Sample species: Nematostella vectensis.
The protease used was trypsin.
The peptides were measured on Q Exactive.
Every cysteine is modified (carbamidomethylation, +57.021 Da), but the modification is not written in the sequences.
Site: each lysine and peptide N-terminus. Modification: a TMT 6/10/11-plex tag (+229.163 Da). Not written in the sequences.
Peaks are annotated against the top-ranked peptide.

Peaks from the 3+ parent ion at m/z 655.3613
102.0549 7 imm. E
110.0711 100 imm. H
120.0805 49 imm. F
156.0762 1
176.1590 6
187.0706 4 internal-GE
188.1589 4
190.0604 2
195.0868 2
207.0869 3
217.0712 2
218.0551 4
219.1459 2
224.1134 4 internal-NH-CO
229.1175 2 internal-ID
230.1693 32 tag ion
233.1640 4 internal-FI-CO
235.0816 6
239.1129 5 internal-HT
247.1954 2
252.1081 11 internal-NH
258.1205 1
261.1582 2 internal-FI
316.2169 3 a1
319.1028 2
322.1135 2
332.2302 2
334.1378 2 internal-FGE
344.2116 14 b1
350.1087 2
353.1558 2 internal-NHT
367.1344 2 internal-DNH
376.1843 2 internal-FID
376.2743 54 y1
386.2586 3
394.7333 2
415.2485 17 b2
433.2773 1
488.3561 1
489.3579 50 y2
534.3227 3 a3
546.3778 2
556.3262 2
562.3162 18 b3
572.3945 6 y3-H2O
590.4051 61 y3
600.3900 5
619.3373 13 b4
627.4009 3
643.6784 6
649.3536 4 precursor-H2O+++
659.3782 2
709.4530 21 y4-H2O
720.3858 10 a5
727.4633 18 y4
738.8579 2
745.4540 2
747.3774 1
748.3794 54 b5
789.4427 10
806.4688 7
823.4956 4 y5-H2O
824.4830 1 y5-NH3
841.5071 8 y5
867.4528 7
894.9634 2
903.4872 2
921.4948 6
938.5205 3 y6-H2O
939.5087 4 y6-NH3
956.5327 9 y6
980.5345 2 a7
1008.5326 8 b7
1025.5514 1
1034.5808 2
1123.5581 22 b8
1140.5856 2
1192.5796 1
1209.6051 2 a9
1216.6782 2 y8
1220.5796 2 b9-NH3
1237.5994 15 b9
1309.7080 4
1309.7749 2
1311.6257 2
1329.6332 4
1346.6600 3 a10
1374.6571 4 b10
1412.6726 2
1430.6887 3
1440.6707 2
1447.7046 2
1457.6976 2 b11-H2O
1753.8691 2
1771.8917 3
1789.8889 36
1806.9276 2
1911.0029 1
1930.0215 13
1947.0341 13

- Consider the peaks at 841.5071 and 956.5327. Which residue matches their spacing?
  Spacing 115.0256 -> aspartate (D), residue mass 115.0269.

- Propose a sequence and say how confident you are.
  NAFGEFIDNHTIK
Match confidence: 0.99

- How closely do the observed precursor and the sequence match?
  The calculated m/z is 655.3596, so the error is +2.6 ppm.

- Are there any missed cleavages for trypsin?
  No.

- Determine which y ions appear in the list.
  y1, y2, y3, y4, y5, y6 and y8.